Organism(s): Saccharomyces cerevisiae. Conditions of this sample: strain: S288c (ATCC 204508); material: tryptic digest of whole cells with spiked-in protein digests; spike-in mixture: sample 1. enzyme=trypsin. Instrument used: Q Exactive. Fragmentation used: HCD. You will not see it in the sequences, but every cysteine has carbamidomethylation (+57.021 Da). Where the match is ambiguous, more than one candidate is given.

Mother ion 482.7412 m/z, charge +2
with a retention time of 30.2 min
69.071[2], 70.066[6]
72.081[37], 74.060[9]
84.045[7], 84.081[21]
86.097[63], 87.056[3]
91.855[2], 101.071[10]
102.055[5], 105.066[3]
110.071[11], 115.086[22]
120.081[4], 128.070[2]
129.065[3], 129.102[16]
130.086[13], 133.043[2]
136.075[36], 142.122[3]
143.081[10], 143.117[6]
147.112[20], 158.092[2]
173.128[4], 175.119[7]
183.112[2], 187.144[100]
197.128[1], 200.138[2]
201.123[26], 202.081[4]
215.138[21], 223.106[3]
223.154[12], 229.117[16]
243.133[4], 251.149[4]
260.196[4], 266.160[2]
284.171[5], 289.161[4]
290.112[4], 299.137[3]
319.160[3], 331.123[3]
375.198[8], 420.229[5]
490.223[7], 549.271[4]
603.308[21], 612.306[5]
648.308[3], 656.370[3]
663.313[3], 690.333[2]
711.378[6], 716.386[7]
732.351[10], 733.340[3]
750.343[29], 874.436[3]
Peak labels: y1+ +K at 147.112 | y2+ +L at 260.196 | y3+ +C at 420.229 | y4+ +E at 549.271 | y5+ +N at 663.313 | y6+ +S at 750.343 | b2+ +TL at 215.138 | y1-H2O+ at 129.102 | y1-NH3+ at 130.086 | b2-H2O+ at 197.128 | a1+ at 74.060 | a2+ at 187.144 | int LS-CO at 173.128 | int LS-H2O at 183.112 | int LS at 201.123 | int SN at 202.081 | int SNE at 331.123 | E-H2O immonium at 84.045 | K-NH3 immonium at 84.081 | L/I immonium at 86.097 | N immonium at 87.056 | E immonium at 102.055 | C(cam) immonium at 133.043
Peptide matches:
#1 TLSNECLK (99%)
Mods: only the fixed ones
Formula: C39H69N11O15S
Precursor mass error: -1.7 ppm
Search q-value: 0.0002
Taxon: Saccharomyces cerevisiae
Neutral mass: 963.468 Da
Residues whose order the peaks leave open: T1-L2